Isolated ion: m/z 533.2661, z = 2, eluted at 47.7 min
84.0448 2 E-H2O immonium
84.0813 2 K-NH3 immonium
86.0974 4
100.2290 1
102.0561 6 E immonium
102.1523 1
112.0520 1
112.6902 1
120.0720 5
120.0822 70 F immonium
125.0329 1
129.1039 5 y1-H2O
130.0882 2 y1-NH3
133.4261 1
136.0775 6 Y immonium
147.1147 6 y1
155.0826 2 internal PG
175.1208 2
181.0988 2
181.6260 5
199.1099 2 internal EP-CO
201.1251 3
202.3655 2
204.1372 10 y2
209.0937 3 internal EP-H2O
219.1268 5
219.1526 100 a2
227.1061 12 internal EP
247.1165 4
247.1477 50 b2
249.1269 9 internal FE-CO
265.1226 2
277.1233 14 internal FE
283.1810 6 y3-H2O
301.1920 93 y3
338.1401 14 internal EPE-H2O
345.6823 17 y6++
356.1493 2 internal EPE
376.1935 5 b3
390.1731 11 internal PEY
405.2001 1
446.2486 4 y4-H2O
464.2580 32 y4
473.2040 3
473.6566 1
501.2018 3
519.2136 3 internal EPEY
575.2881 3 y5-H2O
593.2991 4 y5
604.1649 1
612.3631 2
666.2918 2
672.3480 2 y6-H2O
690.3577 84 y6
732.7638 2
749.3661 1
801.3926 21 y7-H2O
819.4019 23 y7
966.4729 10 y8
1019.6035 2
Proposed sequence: VFEPEYPGK
Confidence: firm, 99%
Alternative assignments: n/a
Modified residues: none; Chemical formula: C51H72N10O15; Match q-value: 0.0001; Measured neutral mass: 1064.518 Da; Specificity: one end was not made by the enzyme; Order taken from the database: none

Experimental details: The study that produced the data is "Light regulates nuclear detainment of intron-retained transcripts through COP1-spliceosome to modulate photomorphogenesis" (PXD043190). In terms of species, the sample is from Arabidopsis thaliana. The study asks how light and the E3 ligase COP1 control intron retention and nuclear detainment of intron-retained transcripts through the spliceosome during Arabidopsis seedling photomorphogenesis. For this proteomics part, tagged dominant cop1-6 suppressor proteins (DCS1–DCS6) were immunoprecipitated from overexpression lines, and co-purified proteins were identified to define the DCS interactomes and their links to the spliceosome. Sample conditions: genotype: DCS1 overexpression (YFP tag); treatment: immunoprecipitation bait DCS1 (YFP tag). The digest was prepared with trypsin. Measured on Orbitrap Fusion (HCD).